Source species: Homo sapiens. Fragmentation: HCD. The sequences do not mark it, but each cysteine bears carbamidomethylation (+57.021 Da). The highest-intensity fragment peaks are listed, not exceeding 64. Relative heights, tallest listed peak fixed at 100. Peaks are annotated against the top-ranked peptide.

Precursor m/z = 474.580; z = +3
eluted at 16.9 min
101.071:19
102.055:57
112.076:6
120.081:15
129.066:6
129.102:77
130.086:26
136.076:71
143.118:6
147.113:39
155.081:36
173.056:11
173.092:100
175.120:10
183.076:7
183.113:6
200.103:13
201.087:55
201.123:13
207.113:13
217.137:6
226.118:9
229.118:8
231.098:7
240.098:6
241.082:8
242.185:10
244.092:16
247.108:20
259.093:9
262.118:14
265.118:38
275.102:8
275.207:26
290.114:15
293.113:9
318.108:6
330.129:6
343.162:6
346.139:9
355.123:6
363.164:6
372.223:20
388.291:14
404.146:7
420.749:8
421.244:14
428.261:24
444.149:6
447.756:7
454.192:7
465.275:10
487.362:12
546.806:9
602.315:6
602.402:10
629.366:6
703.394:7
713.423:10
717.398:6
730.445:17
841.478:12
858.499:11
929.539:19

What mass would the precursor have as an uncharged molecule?
1420.718 Da, found by subtracting 1.00728 from the m/z and multiplying the difference by 3.

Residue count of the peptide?
12 residues in total.

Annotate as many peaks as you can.
m/z 147.113: y1 +K
m/z 275.207: y2 +K
m/z 388.291: y3 +L
m/z 487.362: y4 +V
m/z 730.445: y6 +QD
m/z 858.499: y7 +Q
m/z 929.539: y8 +A
m/z 465.275: y8++
m/z 546.806: y9++ +Y
m/z 201.087: b2 +AE
m/z 330.129: b3 +E
m/z 129.102: y1-H2O
m/z 130.086: y1-NH3
m/z 713.423: y6-NH3
m/z 841.478: y7-NH3
m/z 420.749: y7-H2O++
m/z 421.244: y7-NH3++
m/z 183.076: b2-H2O
m/z 173.092: a2
m/z 200.103: internal AQ
m/z 231.098: internal EE-CO
m/z 241.082: internal EE-H2O
m/z 242.185: internal LK
m/z 244.092: internal QD
m/z 259.093: internal EE
m/z 265.118: internal EY-CO
m/z 275.102: internal EY-H2O
m/z 293.113: internal EY
m/z 343.162: internal QDV
m/z 363.164: internal YAQ
m/z 101.071: immonium Q
m/z 102.055: immonium E
m/z 136.076: immonium Y

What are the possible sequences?
AEEYAQQDVLKK (near certain, 99%)

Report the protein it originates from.
2',3'-cyclic-nucleotide 3'-phosphodiesterase (CNP, P09543), residues 265 to 276.